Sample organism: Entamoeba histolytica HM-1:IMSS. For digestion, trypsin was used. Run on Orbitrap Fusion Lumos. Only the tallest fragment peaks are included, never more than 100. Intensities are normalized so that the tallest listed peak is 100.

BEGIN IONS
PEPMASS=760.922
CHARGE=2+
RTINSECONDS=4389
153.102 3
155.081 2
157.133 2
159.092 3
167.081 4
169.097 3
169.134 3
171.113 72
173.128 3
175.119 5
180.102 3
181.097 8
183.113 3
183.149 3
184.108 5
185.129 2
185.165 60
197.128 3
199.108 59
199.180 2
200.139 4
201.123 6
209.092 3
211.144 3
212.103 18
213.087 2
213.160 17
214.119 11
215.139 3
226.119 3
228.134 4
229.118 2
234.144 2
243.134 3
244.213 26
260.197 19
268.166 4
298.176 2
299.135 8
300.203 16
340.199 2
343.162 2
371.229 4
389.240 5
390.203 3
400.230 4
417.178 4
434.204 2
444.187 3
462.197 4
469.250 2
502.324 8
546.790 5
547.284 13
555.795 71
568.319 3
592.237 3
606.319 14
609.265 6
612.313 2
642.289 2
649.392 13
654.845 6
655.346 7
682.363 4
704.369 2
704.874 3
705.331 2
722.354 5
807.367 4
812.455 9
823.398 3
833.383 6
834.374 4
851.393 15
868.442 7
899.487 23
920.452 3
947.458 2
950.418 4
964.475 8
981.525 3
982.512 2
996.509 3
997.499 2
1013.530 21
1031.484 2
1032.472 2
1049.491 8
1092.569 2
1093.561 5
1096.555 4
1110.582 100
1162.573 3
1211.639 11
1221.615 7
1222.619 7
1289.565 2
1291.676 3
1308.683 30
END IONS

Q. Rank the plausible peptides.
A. LVPTPNSYFLEIK
Conf.: 99%

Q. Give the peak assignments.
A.
169.134	internal-VP-28
171.113	internal-PT-28
181.097	internal-PT-18
184.108	internal-PN-28
185.165	a2
197.128	internal-VP
199.108	internal-PT
212.103	internal-PN
213.160	b2
215.139	internal-LE-28
243.134	internal-LE
260.197	y2
298.176	internal-VPT
299.135	internal-PNS
371.229	y3-18
389.240	y3
390.203	internal-FLE
462.197	internal-PNSY
502.324	y4
546.790	y9-18(2+)
547.284	y9-17(2+)
555.795	y9(2+)
606.319	y10(2+)
609.265	internal-PNSYF
649.392	y5
654.845	y11(2+)
655.346	y11(2+)+i
722.354	internal-PNSYFL
812.455	y6
899.487	y7
996.509	y8-17
1013.530	y8
1092.569	y9-18
1093.561	y9-17
1110.582	y9
1211.639	y10
1308.683	y11

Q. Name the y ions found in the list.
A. y2, y3, y4, y5, y6, y7, y8, y9, y10 and y11.

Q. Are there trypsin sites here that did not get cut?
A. No, none.